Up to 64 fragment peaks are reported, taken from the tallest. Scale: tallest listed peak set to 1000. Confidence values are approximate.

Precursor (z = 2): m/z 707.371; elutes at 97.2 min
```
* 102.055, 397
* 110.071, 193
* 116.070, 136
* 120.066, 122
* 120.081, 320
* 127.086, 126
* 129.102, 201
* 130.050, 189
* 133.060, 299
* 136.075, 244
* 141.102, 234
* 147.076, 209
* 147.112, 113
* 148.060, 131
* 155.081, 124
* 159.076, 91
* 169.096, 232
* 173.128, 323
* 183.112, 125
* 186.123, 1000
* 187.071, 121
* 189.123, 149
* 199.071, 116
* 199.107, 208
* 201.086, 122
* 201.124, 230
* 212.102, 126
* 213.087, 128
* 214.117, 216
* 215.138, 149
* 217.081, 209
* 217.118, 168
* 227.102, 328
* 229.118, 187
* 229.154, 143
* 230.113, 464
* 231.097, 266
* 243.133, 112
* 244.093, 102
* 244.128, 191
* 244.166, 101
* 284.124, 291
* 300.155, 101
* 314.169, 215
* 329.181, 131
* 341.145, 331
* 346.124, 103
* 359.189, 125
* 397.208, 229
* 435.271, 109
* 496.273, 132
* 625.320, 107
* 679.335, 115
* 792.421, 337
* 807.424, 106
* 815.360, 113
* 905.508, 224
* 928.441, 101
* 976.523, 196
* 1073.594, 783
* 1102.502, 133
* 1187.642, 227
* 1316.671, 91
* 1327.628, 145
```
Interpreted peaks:
102.06  E immonium
120.08  F immonium
199.11  a(2)
227.10  b(2)
341.15  b(3)
435.27  y(3)
679.34  y(5)
792.42  y(6)
905.51  y(7)
1073.59  y(9)
1187.64  y(10)
1316.67  y(11)
Potential peptides:
1. PENPAIIEDFIR	99%
Mods: none | Formula: C64H100N16O20 | Monoisotopic mass: 1412.7300 Da | Intensity explained: 27% | Backbone bonds with an ion: 7 of 11 | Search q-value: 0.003 | From protein: Disulfide reductase (GXM18_18295, A0ABX6JEQ8) | Location: 166-177 | Protein's organism: Blautia producta | Measured neutral mass: 1412.727 Da | Peptide ends: one end was not made by the enzyme

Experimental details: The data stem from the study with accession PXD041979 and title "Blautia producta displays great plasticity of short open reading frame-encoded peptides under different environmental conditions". Sample: Blautia producta ATCC 27340 = DSM 2950. These conditions combined YCFA or BHI medium, different pH values and supplements (yeast extract, short-chain fatty acids or LPS). Full proteomes and low-molecular-weight fractions (after acidic or basic depletion of large proteins) were analysed by bottom-up proteomics, and two conditions were also analysed by top-down proteomics. Conditions of this sample: strain: DSM 2950; genome: CP039126; material: cells; time: exponential phase; medium: YCFA; extract: low-molecular-weight fraction, basic depletion (ACN/TEAB). Digestion was done with trypsin. Fragmentation: HCD.